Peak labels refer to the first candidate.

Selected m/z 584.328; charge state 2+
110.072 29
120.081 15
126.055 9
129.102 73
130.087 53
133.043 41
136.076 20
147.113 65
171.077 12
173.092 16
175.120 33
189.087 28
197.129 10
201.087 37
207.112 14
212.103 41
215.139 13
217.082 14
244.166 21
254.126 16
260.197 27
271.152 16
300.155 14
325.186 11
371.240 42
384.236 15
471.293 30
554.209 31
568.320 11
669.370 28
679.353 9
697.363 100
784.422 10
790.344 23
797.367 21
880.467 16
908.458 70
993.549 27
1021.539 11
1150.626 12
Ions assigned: [(697.363, "b(6)"), (129.102, "y(1)-H2O"), (908.458, "b(8)"), (147.113, "y(1)"), (130.087, "y(1)-NH3"), (212.103, "internal PN"), (471.293, "y(4)"), (189.087, "internal SE-CO"), (669.370, "a(6)"), (260.197, "y(2)"), (993.549, "a(9)"), (254.126, "b(2)-NH3"), (271.152, "b(2)"), (880.467, "a(8)"), (384.236, "b(3)"), (217.082, "internal SE"), (568.320, "b(5)"), (1021.539, "b(9)"), (325.186, "internal PNL"), (784.422, "y(7)"), (679.353, "b(6)-H2O")]
ID: NRLPSEPNLK (99%)
PTMs: none; Share of listed intensity explained: 62%; Precursor neutral mass: 1166.641 Da; Order not shown by the fragments: N1-R2, P4-S5, P7-N8

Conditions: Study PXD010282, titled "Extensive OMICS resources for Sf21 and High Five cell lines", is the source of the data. Species listed for the study: Spodoptera frugiperda and Trichoplusia ni. Sample details: strain: Sf21; material: cells; extract: tryptic peptides, high pH reversed-phase prefractionated; method: MaxQuant Andromeda peak list, HCD FTMS. The proteins underwent trypsin digestion. Where isotope peaks gave a fragment's charge, it was converted to its singly charged m/z.